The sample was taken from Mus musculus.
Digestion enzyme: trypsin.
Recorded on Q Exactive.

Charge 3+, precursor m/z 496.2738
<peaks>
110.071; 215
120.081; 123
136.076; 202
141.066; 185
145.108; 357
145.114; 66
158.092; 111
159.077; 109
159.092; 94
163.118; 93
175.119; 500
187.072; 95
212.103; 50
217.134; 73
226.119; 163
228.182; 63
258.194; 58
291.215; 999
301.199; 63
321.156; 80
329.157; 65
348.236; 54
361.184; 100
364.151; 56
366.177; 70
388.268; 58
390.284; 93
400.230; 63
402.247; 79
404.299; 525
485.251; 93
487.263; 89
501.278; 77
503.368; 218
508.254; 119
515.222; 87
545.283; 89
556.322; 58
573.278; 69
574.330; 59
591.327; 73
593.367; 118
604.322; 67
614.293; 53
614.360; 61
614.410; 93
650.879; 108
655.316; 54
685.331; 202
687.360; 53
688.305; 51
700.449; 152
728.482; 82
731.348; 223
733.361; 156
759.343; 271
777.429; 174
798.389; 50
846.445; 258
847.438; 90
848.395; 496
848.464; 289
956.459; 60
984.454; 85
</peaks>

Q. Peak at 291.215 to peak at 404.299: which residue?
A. Subtraction gives 113.084, which matches the residue mass of leucine or isoleucine (L/I) (113.084).

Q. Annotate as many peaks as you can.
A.
- 291.215: y(1)
- 404.299: y(2)
- 145.108: tag ion
- 759.343: b(7)
- 731.348: a(7)
- 503.368: y(3)
- 120.081: immonium F
- 593.367: y(9)^2
- 159.077: a(2)
- 650.879: y(10)^2
- 187.072: b(2)
- 515.222: b(5)
- 984.454: b(9)
- 728.482: y(5)
- 329.157: int. DGR
- 956.459: a(9)

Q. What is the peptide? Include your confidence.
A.
1. ADDGRPFPQVIK[+144.1021], secure

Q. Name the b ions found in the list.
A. b2, b5, b7 and b9.